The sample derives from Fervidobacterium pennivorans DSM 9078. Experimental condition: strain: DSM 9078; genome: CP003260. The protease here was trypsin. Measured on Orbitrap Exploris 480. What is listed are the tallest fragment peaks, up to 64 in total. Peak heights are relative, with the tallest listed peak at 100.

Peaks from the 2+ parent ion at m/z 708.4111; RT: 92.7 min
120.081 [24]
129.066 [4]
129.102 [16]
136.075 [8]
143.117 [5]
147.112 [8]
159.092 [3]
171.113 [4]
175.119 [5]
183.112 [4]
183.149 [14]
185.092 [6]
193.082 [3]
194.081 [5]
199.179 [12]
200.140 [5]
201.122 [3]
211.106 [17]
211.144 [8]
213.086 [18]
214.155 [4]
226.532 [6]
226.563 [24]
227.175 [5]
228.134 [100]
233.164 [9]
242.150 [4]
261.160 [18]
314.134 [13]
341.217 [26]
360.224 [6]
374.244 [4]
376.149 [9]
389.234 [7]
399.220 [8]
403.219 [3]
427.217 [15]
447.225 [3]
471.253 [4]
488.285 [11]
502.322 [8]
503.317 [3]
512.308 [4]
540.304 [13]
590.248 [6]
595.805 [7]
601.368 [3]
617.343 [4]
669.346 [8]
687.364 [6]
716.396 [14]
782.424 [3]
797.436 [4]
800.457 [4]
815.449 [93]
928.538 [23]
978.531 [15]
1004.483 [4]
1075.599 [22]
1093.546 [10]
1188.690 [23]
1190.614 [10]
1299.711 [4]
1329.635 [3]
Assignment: VQIFIPTDILEK 0.99
Molecular formula: C67H110N14O19
Theoretical neutral mass: 1414.8072 Da
Precursor error: +0.3 ppm
Intensity explained: 71%
Bond coverage: 7 of 11
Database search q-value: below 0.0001
Protein's organism: Fervidobacterium pennivorans
Precursor neutral mass: 1414.808 Da
Order not shown by the fragments: V1-Q2, P6-T7, I9-E11
Labelled peaks:
b2: 228.13
y7: 815.45
b3: 341.22
imm F: 120.08
y8: 928.54
y10: 1188.69
y9: 1075.60
int. IF: 261.16
b2-NH3: 211.11
y1-H2O: 129.10
int. IPTD: 427.22
int. IP-CO: 183.15
int. PTD: 314.13
int. PTDIL: 540.30
int. IL-CO: 199.18
b4: 488.29
int. IF-CO: 233.16
int. PTDILE: 669.35
y4: 502.32
y1: 147.11
y7-H2O²⁺: 399.22
int. IP: 211.14
int. IL: 227.18
a2: 200.14
int. QI-CO: 214.16
y7-H2O: 797.44
int. QI: 242.15
int. IFI: 374.24
y11-NH3: 1299.71
y5: 617.34
b5: 601.37